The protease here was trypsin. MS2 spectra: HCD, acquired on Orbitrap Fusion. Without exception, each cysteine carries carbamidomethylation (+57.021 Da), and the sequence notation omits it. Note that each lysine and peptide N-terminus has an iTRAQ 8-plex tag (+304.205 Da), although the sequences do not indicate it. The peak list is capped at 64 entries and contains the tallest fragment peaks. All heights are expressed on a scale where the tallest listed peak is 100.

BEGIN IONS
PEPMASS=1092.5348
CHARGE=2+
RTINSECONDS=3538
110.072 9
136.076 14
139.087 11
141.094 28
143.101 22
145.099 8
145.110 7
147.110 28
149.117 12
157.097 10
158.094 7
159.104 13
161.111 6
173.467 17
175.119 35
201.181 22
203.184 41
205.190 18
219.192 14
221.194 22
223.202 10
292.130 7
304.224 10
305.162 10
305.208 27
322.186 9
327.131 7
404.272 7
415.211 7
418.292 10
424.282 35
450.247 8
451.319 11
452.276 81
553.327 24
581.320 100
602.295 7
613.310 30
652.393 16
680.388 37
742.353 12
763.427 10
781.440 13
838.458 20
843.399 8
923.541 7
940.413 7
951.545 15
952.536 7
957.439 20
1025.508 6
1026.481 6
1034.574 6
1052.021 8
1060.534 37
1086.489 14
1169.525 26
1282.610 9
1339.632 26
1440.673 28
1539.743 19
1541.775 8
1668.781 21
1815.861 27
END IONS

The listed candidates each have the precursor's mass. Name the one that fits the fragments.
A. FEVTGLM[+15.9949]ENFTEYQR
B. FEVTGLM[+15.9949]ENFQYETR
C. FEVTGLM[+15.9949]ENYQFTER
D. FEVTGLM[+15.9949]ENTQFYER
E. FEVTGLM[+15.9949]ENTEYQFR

Best fit: E
Number of matched b and y ions: 10 for A, 10 for B, 10 for C, 11 for D and 14 for E.

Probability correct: 99%
Annotated peaks: y(1)+ +R = 175.119, y(2)+ +F = 322.186, y(3)+ +Q = 450.247, y(4)+ +Y = 613.310, y(5)+ +E = 742.353, y(6)+ +T = 843.399, y(7)+ +N = 957.439, y(8)+ +E = 1086.489, b(1)+ +F = 452.276, b(2)+ +E = 581.320, b(3)+ +V = 680.388, b(4)+ +T = 781.440, b(5)+ +G = 838.458, b(6)+ +L = 951.545, y(1)-NH3+ = 158.094, y(2)-NH3+ = 305.162, y(7)-NH3+ = 940.413, y(9)-CH4SO+ = 1169.525, y(10)-CH4SO+ = 1282.610, y(11)-CH4SO+ = 1339.632, y(12)-CH4SO+ = 1440.673, y(13)-CH4SO+ = 1539.743, y(14)-CH4SO+ = 1668.781, b(4)-H2O+ = 763.427, a(1)+ = 424.282, a(2)+ = 553.327, a(3)+ = 652.393, parent-CH4SO++ = 1060.534, internal YQ = 292.130, imm(Y) = 136.076